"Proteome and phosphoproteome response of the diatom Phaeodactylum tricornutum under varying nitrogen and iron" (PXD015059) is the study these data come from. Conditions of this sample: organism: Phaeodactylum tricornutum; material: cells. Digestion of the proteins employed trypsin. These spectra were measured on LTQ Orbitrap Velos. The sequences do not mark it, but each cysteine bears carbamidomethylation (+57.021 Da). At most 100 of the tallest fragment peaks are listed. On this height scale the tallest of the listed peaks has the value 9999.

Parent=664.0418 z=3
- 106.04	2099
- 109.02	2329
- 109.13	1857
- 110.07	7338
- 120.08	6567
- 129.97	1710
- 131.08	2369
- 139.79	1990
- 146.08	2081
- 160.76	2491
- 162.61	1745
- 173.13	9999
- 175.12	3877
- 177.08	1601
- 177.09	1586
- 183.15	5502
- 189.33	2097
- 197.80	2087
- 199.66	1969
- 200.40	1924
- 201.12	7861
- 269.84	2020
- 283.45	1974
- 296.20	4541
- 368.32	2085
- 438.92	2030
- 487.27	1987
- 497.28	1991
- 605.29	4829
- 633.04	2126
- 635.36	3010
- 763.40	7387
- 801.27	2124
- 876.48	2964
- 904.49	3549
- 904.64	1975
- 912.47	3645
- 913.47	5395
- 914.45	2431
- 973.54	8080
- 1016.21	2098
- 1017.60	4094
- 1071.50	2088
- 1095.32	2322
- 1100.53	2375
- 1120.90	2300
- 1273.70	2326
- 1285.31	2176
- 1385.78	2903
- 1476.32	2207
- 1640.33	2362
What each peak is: {"y1 +R": 175.12, "y6": 763.40, "y7 +L": 876.48, "y8 +P": 973.54, "y12": 1385.78, "b2 +SL": 201.12, "b9": 904.49, "a2": 173.13, "imm H": 110.07, "imm F": 120.08}
Likeliest peptide: SLVPAHLADIPLEQFLAR, 90%
Modifications: none | Elemental formula: C92H148N24O25 | Monoisotopic mass: 1989.1047 Da | Explained intensity: 37% | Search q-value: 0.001 | Neutral mass: 1989.104 Da | Stretches of unproven order: S1-L2, V3-H6, L7-D9, E13-A17